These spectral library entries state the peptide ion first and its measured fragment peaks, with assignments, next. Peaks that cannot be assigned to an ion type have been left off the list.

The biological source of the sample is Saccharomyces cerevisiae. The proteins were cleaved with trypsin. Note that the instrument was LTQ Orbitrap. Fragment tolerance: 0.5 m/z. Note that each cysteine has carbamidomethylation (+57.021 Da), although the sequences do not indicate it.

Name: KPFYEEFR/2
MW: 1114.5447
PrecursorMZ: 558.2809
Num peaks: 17
226.3 5 b(2)
322.2 38 y(2)
355.2 5 b(3)-H2O
451.3 4 y(3)
494.4 30 y(7)++
549.2 100 prec-H2O++
580.3 7 y(4)
743.3 24 y(5)
744.5 2 y(5) M+1
776.4 7 b(6)-H2O
794.4 29 b(6)
795.3 4 b(6) M+1
890.5 26 y(6)
891.6 6 y(6) M+1
941.4 2 b(7)
987.5 45 y(7)
988.6 10 y(7) M+1
Confidence: secure, 99%